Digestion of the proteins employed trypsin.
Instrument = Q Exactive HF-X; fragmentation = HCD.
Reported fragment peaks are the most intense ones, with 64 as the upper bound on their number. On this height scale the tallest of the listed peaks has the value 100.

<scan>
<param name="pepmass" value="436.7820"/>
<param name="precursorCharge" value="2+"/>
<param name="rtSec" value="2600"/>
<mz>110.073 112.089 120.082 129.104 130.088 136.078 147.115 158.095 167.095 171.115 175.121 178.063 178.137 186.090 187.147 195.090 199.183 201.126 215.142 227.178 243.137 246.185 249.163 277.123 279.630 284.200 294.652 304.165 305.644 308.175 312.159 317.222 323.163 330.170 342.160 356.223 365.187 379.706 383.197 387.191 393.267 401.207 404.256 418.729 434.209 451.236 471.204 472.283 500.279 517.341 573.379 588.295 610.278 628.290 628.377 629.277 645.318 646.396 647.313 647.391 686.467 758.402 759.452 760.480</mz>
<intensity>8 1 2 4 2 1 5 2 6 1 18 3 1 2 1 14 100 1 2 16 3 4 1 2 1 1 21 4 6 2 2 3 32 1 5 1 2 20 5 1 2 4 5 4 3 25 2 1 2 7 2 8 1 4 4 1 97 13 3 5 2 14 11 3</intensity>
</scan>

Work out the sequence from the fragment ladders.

In neutral form, the 2+ precursor at m/z 436.7820 has a mass of 871.549 Da.

Take water plus a proton (19.018) as the start and read the y series from the C-terminus:
y1 147.115: +128.097 = K
y2 246.185: +99.070 = V
y3 317.222: +71.037 = A
y4 404.256: +87.034 = S
y5 517.341: +113.085 = L/I
Mass difference, last y ion to MH+: 355.22 = an unassigned stretch

In the b series, reading runs from the N-terminus and begins at a proton (1.007):
b2 227.178: +226.171 = a mass that would fit L/I + L/I
b3 356.223: +129.045 = E

The steps fix (226.171 Da)ELSAVK, where a mass stands for residues that they leave open. Read L as L or I.

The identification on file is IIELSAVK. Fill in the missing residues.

The gap of 226.171 is II, calculated 226.168.
Total: 871.538 Da calculated, 871.549 Da from the precursor.

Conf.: firm, 99%
Marked peaks: a2 at 199.183, b2 at 227.178, y5 at 517.341, y1 at 147.115, y4 at 404.256, internal-ELSA at 401.207, y1-H2O at 129.104, y6-H2O at 628.377, y2 at 246.185, y3 at 317.222, y1-NH3 at 130.088, internal-ELS-H2O at 312.159, internal-ELS at 330.170, b3 at 356.223